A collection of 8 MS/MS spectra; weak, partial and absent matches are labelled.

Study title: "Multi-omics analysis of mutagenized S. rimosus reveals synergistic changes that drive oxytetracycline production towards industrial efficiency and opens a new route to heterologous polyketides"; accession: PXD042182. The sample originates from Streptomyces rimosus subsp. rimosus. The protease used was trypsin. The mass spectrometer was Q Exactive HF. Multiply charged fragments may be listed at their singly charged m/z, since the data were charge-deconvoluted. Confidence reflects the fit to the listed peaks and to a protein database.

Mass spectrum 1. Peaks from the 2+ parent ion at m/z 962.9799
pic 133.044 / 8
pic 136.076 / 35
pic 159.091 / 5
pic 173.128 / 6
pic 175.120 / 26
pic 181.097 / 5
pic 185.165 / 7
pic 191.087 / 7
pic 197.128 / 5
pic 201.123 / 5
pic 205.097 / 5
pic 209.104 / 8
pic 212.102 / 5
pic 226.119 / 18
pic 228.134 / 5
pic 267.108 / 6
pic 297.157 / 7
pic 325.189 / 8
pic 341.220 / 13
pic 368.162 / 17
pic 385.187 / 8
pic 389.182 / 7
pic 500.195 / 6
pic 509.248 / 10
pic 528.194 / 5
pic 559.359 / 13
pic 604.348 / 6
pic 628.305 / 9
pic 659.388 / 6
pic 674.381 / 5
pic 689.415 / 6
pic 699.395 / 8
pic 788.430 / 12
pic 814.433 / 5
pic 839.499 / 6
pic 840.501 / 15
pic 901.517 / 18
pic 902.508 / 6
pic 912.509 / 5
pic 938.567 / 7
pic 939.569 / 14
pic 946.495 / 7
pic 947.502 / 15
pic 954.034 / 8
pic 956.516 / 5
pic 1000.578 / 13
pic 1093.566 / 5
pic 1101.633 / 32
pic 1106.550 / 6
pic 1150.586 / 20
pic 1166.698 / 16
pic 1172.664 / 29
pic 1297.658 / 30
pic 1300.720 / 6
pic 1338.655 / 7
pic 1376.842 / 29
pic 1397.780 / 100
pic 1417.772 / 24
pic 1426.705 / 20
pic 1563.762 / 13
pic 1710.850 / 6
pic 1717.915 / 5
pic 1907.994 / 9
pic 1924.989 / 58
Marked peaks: 175.120 = y1, 197.128 = b2-18, 628.305 = b5, 659.388 = y7, 946.495 = y10, 1093.566 = y11, 1150.586 = y12, 1297.658 = y13, 1426.705 = y14, 1563.762 = y15, 1710.850 = y16
What it could be:
1. TLFHEFGFTADAVATAAR | 0.99
Bond coverage: 9 of 17 | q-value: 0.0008 | From protein: Transketolase (tkt, A0ABY3Z9W4) | Location: 667-684
Looks chimeric with: FGYC[Carbamidomethyl]PQATVLNDALTVR (2+, m/z 962.98): 205.097 = b2, 368.162 = b3, 528.194 = b4, 559.359 = y5, 674.381 = y6, 788.430 = y7, 901.517 = y8, 1000.578 = y9, 1101.633 = y10, 1172.664 = y11, 1300.720 = y12, 1397.780 = y13

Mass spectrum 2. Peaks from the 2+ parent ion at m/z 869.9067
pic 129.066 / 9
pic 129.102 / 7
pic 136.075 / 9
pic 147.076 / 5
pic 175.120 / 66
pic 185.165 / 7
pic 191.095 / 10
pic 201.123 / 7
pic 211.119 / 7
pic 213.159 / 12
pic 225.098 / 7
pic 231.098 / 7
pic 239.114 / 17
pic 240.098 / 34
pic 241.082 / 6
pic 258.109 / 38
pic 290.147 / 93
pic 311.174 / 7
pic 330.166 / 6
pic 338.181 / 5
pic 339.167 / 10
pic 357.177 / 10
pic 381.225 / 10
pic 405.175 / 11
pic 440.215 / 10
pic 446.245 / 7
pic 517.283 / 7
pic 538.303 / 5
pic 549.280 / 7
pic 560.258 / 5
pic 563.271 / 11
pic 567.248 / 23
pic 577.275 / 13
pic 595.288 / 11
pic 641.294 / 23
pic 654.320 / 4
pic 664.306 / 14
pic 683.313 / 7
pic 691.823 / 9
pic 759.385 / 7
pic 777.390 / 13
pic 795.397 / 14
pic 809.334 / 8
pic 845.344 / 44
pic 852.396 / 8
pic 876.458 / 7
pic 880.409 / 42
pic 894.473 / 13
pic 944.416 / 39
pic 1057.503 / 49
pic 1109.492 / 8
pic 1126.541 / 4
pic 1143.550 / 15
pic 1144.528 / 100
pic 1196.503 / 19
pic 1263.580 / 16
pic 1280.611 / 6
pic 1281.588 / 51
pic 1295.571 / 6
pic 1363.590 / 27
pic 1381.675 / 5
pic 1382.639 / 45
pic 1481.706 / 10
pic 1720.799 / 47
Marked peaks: 136.075 = immonium Y, 175.120 = y1, 185.165 = int LV-28, 201.123 = int VT, 211.119 = int TH-28, 213.159 = int LV, 225.098 = int HS, 239.114 = int TH, 240.098 = b2-18, 241.082 = b2-17, 258.109 = b2, 290.147 = y2, 338.181 = int VTH, 339.167 = b3-18, 357.177 = b3, 405.175 = y3, 440.215 = b4-18, 577.275 = b5-18, 595.288 = b5, 641.294 = y10^2, 664.306 = b6-18, 683.313 = y11-17^2, 691.823 = y11^2, 777.390 = b7-18, 795.397 = b7, 845.344 = y6, 876.458 = b8-18, 894.473 = b8, 944.416 = y7, 1057.503 = y8, 1144.528 = y9, 1263.580 = y10-18, 1281.588 = y10, 1382.639 = y11, 1481.706 = y12
What it could be:
1. EQVTHSLVYNYN[Deamidated]DR | 0.85
2. EQVTHSLVYN[Deamidated]YNDR | 0.15
Bond coverage: 10 of 13 | From protein: Large ribosomal subunit protein bL20 (rplT, A0ABY3ZB55) | Location: 37-50

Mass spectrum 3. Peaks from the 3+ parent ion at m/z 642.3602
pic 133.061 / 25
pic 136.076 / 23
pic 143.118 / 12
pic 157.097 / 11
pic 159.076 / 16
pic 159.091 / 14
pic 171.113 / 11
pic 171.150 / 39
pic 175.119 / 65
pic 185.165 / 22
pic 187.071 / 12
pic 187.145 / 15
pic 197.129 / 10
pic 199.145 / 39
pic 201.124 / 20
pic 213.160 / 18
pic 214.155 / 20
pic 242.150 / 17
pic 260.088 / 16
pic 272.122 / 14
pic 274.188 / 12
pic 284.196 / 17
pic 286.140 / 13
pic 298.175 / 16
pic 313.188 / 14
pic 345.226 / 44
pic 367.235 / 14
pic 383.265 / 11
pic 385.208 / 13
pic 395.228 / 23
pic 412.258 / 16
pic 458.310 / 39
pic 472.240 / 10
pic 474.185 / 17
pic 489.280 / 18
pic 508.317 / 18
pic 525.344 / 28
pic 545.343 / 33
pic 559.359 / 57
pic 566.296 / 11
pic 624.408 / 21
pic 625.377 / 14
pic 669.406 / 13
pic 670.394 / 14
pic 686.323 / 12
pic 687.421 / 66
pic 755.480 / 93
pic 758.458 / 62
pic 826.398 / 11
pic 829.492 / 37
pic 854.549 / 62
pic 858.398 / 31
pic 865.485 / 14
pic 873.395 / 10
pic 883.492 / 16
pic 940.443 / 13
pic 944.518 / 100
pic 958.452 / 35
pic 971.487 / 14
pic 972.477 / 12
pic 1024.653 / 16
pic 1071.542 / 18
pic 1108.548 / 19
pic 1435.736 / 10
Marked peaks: 171.150 = a2, 175.119 = y1, 199.145 = b2, 242.150 = int AGL, 260.088 = int SN[Deamidated]G, 284.196 = int LLG, 286.140 = int VDA, 298.175 = int LPS, 313.188 = y6-17^2, 345.226 = y3, 383.265 = int GLVL, 385.208 = int VVDA, 395.228 = b4-18, 458.310 = y4, 545.343 = y5, 755.480 = y7, 854.549 = y8, 940.443 = b11-18, 958.452 = b11, 1024.653 = y10, 1071.542 = b12
What it could be:
1. VVVDASN[Deamidated]GSAGLVLPSLLGR | 0.90
Bond coverage: 9 of 19 | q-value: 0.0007 | From protein: D-glycero-alpha-D-manno-heptose 1-phosphate guanylyltransferase (hddC2, A0ABY3ZGF4) | Location: 553-572

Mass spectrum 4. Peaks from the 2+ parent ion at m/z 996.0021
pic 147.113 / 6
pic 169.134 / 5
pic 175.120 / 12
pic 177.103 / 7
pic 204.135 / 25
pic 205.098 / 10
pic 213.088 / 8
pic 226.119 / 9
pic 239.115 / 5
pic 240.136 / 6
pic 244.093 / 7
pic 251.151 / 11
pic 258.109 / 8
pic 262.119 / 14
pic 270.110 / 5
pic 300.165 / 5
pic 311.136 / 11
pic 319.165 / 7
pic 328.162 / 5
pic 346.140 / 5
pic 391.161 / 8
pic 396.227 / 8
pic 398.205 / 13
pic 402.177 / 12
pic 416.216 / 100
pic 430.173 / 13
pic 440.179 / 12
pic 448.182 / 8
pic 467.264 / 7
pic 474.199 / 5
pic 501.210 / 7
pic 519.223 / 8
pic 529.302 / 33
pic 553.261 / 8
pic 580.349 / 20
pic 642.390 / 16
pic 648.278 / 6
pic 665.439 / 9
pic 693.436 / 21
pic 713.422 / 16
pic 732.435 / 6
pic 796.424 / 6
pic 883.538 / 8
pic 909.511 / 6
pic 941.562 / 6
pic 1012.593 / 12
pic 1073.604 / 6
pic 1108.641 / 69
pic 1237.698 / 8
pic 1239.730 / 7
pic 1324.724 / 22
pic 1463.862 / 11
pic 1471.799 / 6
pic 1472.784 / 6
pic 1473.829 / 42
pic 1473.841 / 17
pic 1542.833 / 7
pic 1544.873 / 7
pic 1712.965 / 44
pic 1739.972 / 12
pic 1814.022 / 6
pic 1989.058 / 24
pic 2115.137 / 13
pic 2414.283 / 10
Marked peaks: 147.113 = y1, 177.103 = a2, 204.135 = y2, 205.098 = b2, 213.088 = int PD, 226.119 = int PQ, 244.093 = int GAD, 258.109 = int ADA, 262.119 = b3, 270.110 = int PDG, 319.165 = y3, 391.161 = int FGAD, 396.227 = int PQGL, 398.205 = y4-18, 416.216 = y4, 430.173 = b5-18, 448.182 = b5, 467.264 = int PQGLA, 501.210 = b6-18, 519.223 = b6, 529.302 = y5, 580.349 = int PQGLAL, 642.390 = y6, 648.278 = b7-18, 713.422 = y7, 883.538 = y9, 1108.641 = y11, 1237.698 = y12, 1324.724 = y13, 1471.799 = y14, 1542.833 = y15
What it could be:
1. GFGADAFSEPQGLALLPDGK at M+1 | 0.99
Bond coverage: 15 of 19 | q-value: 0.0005 | From protein: Thiol-disulfide oxidoreductase YkuV (ykuV, A0ABY3Z2H3) | Location: 226-245

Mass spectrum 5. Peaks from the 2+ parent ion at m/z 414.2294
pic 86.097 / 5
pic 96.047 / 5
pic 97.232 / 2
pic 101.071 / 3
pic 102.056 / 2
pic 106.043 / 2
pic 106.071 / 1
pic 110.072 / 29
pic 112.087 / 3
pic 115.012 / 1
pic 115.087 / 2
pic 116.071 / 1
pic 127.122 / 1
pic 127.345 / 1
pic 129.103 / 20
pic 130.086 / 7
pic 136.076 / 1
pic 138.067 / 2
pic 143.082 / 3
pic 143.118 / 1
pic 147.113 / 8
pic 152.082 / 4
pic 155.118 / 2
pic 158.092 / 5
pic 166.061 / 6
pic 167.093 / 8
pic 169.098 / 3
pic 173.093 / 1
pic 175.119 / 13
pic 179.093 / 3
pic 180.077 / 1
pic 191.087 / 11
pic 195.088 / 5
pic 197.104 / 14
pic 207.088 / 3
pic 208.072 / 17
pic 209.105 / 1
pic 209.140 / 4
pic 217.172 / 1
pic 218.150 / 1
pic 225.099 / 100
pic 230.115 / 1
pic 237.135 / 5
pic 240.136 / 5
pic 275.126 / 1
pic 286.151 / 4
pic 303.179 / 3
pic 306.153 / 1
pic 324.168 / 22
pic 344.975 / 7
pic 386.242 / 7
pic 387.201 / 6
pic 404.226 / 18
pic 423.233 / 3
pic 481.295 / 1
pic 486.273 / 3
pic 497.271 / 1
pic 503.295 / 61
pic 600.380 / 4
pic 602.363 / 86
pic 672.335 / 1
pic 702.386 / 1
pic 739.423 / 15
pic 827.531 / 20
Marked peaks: 110.072 = immonium H, 112.087 = immonium R-17, 158.092 = y1-17, 175.119 = y1, 197.104 = a2, 207.088 = b2-18, 209.140 = int HV-28, 225.099 = b2, 230.115 = int TGA, 237.135 = int HV, 286.151 = y3-17, 303.179 = y3, 306.153 = b3-18, 324.168 = b3, 387.201 = y4-17, 404.226 = y4, 423.233 = b4, 486.273 = y5-17, 503.295 = y5, 602.363 = y6, 739.423 = y7
What it could be:
1. SHVVTGAR at M+1 | 0.90
Bond coverage: 6 of 7 | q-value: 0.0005 | From protein: Formate dehydrogenase H (fdhF, A0ABY3Z8J0) | Location: 499-506

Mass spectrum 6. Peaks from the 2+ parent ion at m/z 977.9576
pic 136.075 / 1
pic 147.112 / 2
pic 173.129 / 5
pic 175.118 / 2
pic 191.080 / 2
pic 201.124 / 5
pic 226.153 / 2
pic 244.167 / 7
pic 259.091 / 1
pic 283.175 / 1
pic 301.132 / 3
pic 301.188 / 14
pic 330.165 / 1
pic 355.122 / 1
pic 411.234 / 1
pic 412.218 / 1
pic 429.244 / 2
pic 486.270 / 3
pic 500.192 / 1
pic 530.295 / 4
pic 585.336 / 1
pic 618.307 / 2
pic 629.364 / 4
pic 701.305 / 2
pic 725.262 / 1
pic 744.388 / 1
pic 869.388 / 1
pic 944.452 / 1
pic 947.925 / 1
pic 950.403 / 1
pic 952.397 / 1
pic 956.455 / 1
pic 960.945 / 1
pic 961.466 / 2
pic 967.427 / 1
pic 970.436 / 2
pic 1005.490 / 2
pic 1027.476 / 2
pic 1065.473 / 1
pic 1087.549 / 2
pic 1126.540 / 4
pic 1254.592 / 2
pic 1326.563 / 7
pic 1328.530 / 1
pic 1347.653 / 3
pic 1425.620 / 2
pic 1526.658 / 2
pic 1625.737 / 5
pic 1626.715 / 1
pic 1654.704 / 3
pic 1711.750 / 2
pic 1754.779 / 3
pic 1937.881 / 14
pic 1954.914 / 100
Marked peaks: no ion series assigned
What it could be: no reliable match

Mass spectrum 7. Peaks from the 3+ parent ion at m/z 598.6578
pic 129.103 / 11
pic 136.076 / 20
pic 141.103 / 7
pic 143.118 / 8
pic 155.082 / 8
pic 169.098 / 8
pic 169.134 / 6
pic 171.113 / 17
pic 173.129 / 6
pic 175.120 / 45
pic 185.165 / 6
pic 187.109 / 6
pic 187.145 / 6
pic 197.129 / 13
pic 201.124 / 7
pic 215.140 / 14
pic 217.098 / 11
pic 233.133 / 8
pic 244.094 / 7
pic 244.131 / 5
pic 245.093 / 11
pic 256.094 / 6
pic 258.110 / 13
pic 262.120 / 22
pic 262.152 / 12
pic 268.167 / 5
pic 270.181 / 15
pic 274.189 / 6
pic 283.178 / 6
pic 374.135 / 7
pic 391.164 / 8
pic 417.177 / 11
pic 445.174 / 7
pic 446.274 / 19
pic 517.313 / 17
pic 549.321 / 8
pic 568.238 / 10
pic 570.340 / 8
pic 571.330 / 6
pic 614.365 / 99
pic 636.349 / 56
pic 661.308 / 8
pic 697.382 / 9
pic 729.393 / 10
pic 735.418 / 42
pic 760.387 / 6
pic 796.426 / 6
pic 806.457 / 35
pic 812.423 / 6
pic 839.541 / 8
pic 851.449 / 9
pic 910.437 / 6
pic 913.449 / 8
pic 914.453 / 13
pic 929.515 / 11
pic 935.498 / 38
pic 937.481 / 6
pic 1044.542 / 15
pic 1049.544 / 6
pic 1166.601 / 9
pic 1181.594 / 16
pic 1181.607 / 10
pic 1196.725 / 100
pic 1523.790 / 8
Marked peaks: 143.118 = a2, 171.113 = b2, 175.120 = y1, 244.131 = int AAT, 270.181 = b3, 274.189 = y2, 446.274 = y4, 517.313 = y5, 614.365 = y6, 729.393 = y7, 929.515 = y9, 1044.542 = y10, 1181.594 = y11, 1523.790 = y14
What it could be:
1. LGVLTQHDSLDPAATVR at M+1 | 0.99
Bond coverage: 11 of 16 | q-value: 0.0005 | From protein: ABC transporter ATP-binding protein (SRIMR7_24375, A0ABY3Z4V0) | Location: 70-86

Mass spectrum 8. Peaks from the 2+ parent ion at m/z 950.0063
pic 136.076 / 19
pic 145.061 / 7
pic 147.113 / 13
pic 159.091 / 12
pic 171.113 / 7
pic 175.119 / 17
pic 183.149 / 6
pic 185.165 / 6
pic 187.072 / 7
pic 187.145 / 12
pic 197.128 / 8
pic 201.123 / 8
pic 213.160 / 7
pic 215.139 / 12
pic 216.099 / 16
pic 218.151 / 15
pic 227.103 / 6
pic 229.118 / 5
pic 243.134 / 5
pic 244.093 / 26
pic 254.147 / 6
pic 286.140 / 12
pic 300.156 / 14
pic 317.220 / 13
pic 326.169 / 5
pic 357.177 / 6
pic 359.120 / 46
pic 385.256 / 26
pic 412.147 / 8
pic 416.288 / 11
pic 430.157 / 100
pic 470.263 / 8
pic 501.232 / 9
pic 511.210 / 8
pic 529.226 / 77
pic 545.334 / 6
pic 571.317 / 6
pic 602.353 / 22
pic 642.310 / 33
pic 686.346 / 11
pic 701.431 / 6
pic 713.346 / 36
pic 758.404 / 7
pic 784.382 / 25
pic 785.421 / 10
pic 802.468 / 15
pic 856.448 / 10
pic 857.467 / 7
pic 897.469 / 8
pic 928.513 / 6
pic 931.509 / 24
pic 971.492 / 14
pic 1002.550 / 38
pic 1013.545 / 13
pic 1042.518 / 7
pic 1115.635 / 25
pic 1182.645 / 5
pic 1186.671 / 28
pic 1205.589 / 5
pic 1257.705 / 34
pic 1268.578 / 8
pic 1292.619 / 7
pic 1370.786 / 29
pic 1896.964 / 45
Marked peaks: 145.061 = a1, 147.113 = y1, 171.113 = int AV, 185.165 = int VL-28, 187.072 = int AD, 201.123 = y2-17, 213.160 = int VL, 216.099 = a2, 218.151 = y2, 229.118 = int EV, 244.093 = b2, 286.140 = int DAV, 317.220 = y3, 357.177 = int ADAV, 359.120 = b3, 412.147 = b4-18, 416.288 = y4, 430.157 = b4, 501.232 = a5, 511.210 = b5-18, 529.226 = b5, 545.334 = y5, 602.353 = y6, 642.310 = b6, 713.346 = b7, 784.382 = b8, 802.468 = y8, 897.469 = b9, 931.509 = y9, 1002.550 = y10, 1115.635 = y11, 1186.671 = y12, 1257.705 = y13, 1370.786 = y14
What it could be:
1. [Carbamidomethyl]-DADAVLAALAETVGEVVAK | 0.70